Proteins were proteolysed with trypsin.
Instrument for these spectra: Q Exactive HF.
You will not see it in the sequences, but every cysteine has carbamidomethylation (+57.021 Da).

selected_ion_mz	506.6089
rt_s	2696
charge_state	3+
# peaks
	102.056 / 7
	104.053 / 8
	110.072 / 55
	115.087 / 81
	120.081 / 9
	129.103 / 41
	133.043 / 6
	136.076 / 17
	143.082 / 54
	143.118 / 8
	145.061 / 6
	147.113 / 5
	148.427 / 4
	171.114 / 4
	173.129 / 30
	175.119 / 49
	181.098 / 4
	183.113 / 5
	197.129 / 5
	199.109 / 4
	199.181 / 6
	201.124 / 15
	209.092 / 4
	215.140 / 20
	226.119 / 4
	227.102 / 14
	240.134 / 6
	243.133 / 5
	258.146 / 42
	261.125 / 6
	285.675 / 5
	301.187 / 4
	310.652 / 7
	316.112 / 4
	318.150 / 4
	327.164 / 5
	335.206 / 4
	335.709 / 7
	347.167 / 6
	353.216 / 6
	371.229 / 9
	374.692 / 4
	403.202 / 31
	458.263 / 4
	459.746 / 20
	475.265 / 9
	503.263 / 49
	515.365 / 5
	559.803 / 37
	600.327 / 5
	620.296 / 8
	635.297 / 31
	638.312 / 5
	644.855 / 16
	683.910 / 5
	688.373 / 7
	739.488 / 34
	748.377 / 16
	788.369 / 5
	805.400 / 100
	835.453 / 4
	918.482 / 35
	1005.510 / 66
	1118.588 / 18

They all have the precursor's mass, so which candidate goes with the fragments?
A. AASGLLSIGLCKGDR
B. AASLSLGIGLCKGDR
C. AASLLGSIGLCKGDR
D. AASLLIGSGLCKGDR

A (AASGLLSIGLCKGDR). The counts of b and y ions that match are 19 for A, 15 for B, 17 for C and 12 for D.

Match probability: 99%
Ions assigned: y(7) (805.40); a(2) (115.09); y(9) (1005.51); b(2) (143.08); y(9)^2 (503.26); y(1) (175.12); int SGL (258.15); y(10)^2 (559.80); y(8) (918.48); y(7)^2 (403.20); y(5) (635.30); int LS-CO (173.13); y(8)^2 (459.75); y(10) (1118.59); y(12)^2 (644.86); y(6) (748.38); int LS (201.12); y(4) (475.27); int SGLL (371.23); int GL-CO (143.12); y(13)^2 (688.37); int SG (145.06); Imm-C(cam) (133.04); int SGL-H2O (240.13); y(3) (347.17); b(7) (600.33); y(7)-NH3 (788.37); int LS-H2O (183.11); y(6)^2 (374.69); int GL (171.11); y(5)^2 (318.15)